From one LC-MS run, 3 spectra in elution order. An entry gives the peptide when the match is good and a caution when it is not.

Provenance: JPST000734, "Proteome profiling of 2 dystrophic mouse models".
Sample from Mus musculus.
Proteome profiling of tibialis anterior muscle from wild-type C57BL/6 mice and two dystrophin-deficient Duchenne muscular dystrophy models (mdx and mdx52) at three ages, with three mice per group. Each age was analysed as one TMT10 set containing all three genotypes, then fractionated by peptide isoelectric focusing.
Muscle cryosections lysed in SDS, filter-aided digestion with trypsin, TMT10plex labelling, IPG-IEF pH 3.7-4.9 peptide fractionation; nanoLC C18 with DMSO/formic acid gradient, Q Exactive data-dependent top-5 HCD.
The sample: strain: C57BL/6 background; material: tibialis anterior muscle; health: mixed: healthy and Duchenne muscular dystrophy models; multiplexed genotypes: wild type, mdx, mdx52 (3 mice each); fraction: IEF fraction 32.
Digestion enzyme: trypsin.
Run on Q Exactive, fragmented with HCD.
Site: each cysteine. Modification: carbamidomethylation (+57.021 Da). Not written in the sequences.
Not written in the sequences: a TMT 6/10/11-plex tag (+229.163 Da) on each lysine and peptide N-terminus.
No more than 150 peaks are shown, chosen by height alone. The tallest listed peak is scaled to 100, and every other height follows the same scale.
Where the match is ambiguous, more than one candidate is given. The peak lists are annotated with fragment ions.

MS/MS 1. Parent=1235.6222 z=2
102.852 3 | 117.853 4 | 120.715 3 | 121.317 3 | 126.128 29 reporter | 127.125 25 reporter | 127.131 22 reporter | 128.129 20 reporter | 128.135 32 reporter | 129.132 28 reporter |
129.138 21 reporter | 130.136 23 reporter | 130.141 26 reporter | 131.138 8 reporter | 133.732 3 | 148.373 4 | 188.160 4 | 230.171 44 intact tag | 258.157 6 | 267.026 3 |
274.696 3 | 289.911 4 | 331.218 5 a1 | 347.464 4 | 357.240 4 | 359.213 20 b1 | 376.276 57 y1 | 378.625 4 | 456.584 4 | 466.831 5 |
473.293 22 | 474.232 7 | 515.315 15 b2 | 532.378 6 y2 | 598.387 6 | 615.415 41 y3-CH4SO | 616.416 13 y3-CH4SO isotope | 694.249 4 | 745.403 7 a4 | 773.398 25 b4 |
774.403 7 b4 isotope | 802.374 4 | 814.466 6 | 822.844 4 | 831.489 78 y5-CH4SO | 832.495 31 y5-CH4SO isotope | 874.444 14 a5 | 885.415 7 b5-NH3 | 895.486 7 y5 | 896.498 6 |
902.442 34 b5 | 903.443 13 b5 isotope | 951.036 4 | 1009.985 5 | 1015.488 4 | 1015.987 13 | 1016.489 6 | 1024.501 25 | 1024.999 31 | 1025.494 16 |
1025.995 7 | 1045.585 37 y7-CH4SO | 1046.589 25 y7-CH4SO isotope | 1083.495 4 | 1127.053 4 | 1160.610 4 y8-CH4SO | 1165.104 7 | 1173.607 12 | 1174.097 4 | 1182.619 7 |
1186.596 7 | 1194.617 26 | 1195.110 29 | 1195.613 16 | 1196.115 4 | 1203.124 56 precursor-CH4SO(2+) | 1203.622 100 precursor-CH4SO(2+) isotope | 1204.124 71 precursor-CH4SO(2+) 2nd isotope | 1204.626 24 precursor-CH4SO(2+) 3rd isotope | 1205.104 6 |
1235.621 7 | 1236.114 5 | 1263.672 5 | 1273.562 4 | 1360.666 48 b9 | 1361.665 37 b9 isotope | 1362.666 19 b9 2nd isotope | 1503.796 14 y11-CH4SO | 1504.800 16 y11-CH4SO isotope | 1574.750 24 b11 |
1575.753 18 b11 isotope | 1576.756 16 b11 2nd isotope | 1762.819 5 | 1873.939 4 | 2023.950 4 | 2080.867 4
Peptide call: EREEEPVFDVDSEM(ox)RK picked at isotope +1
Estimated confidence: 99%
Cleavages seen: 8 of 15 | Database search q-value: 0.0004

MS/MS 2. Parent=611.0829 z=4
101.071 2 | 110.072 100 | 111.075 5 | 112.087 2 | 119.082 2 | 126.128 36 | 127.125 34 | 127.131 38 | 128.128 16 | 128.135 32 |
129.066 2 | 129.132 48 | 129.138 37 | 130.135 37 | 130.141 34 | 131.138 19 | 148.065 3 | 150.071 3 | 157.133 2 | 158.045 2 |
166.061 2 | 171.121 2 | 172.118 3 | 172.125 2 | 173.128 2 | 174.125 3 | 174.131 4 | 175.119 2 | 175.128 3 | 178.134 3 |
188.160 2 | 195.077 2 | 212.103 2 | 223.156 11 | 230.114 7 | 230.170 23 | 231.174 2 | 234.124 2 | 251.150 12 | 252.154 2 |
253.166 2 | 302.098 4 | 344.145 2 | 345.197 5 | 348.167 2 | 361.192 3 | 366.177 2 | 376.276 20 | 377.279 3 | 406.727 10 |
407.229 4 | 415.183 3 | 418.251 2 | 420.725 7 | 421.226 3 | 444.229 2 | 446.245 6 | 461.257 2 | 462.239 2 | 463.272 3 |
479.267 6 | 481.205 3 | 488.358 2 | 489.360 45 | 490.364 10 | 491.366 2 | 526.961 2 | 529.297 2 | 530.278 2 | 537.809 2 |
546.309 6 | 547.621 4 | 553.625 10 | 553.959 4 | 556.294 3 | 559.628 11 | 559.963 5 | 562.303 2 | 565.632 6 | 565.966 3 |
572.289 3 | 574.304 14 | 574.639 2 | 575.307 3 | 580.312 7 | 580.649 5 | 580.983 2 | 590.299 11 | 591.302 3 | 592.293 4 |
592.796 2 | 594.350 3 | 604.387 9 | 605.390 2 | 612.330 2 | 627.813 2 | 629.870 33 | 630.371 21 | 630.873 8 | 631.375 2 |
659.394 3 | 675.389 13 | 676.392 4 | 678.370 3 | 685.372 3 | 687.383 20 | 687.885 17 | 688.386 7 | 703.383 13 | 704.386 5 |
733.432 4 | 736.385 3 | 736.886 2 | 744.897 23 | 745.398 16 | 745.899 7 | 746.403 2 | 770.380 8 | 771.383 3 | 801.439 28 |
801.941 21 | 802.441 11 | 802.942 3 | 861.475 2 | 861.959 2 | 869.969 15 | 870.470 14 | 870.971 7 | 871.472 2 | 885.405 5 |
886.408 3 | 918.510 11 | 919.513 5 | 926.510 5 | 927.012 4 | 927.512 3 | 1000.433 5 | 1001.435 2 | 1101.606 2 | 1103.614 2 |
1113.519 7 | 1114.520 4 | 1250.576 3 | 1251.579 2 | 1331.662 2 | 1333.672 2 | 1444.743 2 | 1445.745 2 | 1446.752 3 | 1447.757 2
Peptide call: not identified

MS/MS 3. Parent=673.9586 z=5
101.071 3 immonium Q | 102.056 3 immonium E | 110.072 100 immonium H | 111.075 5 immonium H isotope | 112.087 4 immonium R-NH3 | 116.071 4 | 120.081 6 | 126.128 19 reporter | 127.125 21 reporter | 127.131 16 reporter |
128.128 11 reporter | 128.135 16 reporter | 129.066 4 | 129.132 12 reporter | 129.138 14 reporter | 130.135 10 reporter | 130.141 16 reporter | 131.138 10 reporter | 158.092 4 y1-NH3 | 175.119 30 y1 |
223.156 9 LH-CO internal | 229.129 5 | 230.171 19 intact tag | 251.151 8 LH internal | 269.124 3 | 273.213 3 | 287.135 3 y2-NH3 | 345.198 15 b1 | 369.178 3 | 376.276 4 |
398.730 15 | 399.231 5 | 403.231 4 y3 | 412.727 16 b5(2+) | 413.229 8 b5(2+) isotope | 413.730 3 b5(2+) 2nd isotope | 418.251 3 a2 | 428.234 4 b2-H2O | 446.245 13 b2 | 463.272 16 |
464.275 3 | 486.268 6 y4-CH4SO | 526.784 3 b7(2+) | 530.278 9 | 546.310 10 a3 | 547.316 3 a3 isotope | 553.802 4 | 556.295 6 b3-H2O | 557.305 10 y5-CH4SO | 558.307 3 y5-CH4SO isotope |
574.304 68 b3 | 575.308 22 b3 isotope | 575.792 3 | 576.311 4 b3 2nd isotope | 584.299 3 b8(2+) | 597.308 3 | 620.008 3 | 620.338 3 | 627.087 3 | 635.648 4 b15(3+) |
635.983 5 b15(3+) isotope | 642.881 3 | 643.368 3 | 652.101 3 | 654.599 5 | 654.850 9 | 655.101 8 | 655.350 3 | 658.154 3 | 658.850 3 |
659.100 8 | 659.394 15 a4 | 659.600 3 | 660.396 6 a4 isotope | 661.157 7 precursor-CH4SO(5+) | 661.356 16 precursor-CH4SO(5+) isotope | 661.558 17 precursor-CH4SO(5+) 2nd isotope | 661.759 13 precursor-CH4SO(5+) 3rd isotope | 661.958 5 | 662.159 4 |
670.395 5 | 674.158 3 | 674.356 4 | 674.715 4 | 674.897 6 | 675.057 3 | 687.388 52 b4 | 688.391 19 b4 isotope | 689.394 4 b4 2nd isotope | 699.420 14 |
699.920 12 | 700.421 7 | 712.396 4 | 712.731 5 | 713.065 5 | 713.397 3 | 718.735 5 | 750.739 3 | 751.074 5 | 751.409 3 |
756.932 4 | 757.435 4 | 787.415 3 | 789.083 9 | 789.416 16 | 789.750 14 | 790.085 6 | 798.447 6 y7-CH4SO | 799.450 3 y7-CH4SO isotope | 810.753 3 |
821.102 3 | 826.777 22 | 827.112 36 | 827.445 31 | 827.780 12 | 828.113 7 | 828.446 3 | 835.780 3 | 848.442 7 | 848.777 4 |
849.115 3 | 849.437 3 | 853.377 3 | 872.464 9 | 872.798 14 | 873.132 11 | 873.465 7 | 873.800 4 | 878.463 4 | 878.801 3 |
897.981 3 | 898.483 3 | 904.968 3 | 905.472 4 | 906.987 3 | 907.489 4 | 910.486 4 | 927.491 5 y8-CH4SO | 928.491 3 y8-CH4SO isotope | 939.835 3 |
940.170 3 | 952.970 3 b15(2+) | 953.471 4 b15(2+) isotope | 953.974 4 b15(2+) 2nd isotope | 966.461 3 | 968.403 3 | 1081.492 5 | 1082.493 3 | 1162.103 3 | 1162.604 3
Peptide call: DTQLHLDDALRGQDD(-h2o)LKEQLAM(ox)VER
Estimated confidence: 30%
Close rivals: DTQLHLDDALRGQD(-h2o)DLKEQLAM(ox)VER (prob. 25%); DTQLHLDD(-h2o)ALRGQDDLKEQLAM(ox)VER (prob. 25%)
Localization is not certain.